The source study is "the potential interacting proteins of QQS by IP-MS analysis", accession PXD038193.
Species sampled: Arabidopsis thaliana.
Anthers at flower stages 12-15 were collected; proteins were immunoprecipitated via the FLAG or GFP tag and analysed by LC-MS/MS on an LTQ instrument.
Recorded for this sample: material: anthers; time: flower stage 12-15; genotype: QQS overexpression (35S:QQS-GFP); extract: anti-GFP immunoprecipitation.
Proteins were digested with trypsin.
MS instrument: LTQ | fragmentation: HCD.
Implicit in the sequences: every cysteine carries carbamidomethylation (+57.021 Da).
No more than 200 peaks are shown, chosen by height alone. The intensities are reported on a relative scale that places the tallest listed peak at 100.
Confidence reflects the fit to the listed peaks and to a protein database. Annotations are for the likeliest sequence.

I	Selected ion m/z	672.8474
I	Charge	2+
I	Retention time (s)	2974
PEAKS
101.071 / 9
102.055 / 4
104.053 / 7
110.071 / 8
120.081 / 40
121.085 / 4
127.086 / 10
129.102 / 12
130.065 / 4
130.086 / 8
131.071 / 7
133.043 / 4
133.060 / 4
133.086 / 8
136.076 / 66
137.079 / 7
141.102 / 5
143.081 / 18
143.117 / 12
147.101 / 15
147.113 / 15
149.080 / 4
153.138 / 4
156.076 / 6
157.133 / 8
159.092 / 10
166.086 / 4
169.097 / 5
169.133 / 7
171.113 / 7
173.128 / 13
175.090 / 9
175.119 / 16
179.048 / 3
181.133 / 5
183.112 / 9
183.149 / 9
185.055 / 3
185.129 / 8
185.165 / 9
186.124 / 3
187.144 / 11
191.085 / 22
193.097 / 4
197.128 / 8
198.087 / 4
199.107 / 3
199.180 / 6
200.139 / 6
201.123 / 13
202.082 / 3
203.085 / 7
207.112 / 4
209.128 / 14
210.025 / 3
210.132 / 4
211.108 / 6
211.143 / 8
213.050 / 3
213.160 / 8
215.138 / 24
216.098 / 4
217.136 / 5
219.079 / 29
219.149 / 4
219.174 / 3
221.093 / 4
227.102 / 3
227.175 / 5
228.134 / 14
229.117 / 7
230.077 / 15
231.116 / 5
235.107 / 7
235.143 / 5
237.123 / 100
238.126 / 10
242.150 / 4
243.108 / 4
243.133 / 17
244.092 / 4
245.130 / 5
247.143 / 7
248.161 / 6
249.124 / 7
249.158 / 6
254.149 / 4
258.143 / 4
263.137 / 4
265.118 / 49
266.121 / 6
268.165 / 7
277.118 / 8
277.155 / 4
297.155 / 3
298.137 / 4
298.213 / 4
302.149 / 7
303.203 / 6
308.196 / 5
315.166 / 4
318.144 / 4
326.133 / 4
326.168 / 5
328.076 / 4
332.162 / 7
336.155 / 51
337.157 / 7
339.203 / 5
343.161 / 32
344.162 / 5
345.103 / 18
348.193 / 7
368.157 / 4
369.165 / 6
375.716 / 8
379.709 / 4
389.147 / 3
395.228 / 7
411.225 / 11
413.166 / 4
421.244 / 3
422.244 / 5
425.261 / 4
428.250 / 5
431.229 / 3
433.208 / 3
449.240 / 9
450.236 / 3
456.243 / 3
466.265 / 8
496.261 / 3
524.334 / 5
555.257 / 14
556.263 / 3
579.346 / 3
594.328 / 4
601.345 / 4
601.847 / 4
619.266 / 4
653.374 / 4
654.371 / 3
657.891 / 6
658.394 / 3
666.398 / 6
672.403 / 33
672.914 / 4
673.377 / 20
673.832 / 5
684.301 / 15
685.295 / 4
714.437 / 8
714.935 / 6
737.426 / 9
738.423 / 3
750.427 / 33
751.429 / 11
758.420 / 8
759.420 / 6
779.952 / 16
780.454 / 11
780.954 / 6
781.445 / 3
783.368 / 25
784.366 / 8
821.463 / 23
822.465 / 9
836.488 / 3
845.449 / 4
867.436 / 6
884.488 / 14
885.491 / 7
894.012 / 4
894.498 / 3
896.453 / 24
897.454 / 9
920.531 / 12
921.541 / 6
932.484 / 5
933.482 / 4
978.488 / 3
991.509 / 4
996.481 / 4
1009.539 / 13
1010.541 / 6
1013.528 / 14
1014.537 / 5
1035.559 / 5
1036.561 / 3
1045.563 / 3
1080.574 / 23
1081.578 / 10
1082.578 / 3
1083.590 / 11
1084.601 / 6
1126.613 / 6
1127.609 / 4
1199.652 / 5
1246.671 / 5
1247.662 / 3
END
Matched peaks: 147.113 y1; 248.161 y2; 395.228 y3; 555.257 y4; 684.301 y5; 783.368 y6; 896.453 y7; 1009.539 y8; 1080.574 y9; 265.118 b2; 336.155 b3; 449.240 b4; 129.102 y1-H2O; 130.086 y1-NH3; 318.144 b3-H2O; 431.229 b4-H2O; 237.123 a2; 421.244 a4; 298.213 internal ALL; 348.193 internal YAL; 389.147 internal VEC; 102.055 Imm-E; 120.081 Imm-F; 133.043 Imm-C(cam); 136.076 Imm-Y; 121.085 Imm-F isotope; 137.079 Imm-Y isotope; 238.126 a2 isotope; 266.121 b2 isotope; 337.157 b3 isotope; 556.263 y4 isotope; 784.366 y6 isotope; 897.454 y7 isotope; 1010.541 y8 isotope; 1081.578 y9 isotope; 1082.578 y9 2nd isotope
Sequence: TYALLVECFTK 0.99
Elemental formula: C62H97N13O18S | Calculated monoisotopic mass: 1343.6795 Da | Cleavages seen: 9 of 10 | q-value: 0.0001 | Precursor neutral mass: 1343.680 Da | Order not fixed by the main ion series: T1-Y2